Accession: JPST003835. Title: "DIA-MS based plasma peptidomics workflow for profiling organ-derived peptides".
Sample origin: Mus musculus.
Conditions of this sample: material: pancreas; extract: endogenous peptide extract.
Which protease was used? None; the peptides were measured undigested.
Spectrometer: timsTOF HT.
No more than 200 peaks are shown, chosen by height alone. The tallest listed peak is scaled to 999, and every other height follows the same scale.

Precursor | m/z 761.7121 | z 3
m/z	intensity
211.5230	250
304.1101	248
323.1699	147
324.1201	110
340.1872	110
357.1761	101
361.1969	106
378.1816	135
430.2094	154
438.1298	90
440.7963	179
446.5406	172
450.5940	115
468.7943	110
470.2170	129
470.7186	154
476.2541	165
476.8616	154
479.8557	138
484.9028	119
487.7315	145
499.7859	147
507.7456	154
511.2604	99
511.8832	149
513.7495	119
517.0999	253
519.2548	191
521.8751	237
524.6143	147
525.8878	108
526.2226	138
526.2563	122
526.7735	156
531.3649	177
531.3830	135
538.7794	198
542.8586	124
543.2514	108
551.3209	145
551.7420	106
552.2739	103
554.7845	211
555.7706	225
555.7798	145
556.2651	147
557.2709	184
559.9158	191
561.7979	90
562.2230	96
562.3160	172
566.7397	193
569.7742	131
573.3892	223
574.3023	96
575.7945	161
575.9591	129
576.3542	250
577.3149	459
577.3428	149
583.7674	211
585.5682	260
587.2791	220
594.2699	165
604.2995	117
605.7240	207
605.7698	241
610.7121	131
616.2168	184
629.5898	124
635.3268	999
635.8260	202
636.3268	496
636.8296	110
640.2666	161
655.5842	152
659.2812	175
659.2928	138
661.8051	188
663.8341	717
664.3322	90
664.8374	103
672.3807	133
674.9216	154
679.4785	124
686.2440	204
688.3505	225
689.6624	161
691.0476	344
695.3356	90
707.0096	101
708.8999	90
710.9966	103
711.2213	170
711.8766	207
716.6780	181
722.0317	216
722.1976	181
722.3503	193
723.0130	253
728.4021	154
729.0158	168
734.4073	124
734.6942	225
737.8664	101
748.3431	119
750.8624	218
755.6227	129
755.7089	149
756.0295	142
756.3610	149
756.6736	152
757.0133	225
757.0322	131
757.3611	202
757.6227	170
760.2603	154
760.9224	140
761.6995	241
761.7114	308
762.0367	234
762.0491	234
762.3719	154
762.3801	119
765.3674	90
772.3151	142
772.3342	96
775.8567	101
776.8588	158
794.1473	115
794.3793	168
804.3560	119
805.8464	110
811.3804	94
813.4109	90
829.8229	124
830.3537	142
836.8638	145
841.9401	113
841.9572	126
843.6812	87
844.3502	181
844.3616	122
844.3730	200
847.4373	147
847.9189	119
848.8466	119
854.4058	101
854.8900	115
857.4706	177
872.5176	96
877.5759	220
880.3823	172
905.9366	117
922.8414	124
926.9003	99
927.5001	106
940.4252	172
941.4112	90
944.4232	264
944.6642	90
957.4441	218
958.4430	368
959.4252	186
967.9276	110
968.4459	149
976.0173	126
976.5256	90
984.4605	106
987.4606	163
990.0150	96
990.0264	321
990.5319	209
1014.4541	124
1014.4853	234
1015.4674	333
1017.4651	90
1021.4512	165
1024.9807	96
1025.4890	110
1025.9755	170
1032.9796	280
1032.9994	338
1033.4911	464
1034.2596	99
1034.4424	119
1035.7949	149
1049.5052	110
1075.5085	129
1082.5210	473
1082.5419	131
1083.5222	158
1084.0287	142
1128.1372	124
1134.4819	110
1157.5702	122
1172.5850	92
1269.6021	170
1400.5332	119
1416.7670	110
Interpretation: GKDQNDWIGPPNNNGVTKEVT (0.90)
Monoisotopic mass: 2282.0927 Da | Explained intensity: 21% | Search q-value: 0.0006 | Stretches of unproven order: G1-K2, D3-N5, P11-N12, T17-E19
Marked peaks: 635.3268 is y12²⁺ | 663.8341 is y13²⁺ | 1082.5210 is b20²⁺ | 577.3149 is y5 | 1032.9994 is b19²⁺ | 761.6995 is prec³⁺ | 762.0367 is prec³⁺ M+1 | 957.4441 is b8 | 711.8766 is y14-NH3²⁺ | 635.8260 is y12²⁺ M+1 | 661.8051 is b12²⁺ | 844.3502 is b7 | 940.4252 is b8-NH3 | 640.2666 is b6-H2O | 470.7186 is b8-NH3²⁺ | 507.7456 is b9²⁺ | 762.3719 is prec³⁺ M+2 | 755.7089 is prec-H2O³⁺ | 756.3610 is prec-NH3³⁺ M+1 | 556.2651 is b10²⁺ | 847.4373 is y8 | 756.0295 is prec-NH3³⁺ | 526.2226 is b5-NH3 | 470.2170 is b8-H2O²⁺ | 1014.4541 is b9 | 804.3560 is b15²⁺ | 1049.5052 is y19²⁺ | 543.2514 is b5 | 664.8374 is y13²⁺ M+2 | 775.8567 is b14²⁺ | 1172.5850 is y11 | 664.3322 is y13²⁺ M+1 | 813.4109 is y15²⁺